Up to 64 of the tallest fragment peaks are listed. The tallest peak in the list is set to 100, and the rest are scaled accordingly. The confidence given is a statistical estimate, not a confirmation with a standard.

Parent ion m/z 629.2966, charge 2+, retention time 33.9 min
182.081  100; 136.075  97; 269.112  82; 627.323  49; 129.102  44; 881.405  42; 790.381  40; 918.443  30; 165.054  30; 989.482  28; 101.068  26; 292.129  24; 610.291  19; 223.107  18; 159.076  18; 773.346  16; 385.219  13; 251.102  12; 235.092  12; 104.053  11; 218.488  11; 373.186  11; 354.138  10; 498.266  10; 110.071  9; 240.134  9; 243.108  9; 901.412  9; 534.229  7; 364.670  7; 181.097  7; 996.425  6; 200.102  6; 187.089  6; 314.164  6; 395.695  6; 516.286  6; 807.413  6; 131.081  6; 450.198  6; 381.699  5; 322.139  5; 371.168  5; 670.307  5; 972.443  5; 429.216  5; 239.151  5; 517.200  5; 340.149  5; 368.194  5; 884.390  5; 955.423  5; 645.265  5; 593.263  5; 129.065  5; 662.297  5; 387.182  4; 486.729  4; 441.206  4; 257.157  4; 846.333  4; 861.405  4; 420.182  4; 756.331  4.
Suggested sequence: KQQNQYQASY
Posterior probability: 0.99
Alternatives: none
Modified residues: none
Chemical formula: C54H80N16O19
Error: +0.1 ppm
Intensity explained: 63%
Backbone bonds with an ion: 7 of 9
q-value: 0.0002
Measured neutral mass: 1256.579 Da
Order taken from the database: K1-Q2, N4-Q5
Fragment matches: 182.08: y1; 269.11: y2; 340.15: y3; 257.16: b2; 385.22: b3; 627.32: b5; 314.16: b5²⁺; 790.38: b6; 395.70: b6²⁺; 918.44: b7; 989.48: b8; 251.10: y2-H2O; 322.14: y3-H2O; 450.20: y4-H2O; 239.15: b2-H2O; 240.13: b2-NH3; 368.19: b3-NH3; 610.29: b5-NH3; 387.18: b6-NH3²⁺; 901.41: b7-NH3; 972.44: b8-NH3; 486.73: b8-NH3²⁺; 131.08: int AS-CO; 159.08: int AS; 200.10: int QA; 243.11: int QN; 292.13: int QY; 371.17: int QQN; 534.23: int QNQY; 136.08: Y immonium

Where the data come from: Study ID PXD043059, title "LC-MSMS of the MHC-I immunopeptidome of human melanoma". Organism: Homo sapiens. Sample conditions: extract: MHC class I immunoprecipitated peptides. Enzyme field: none; sample not digested. Spectra were acquired on orbitrap.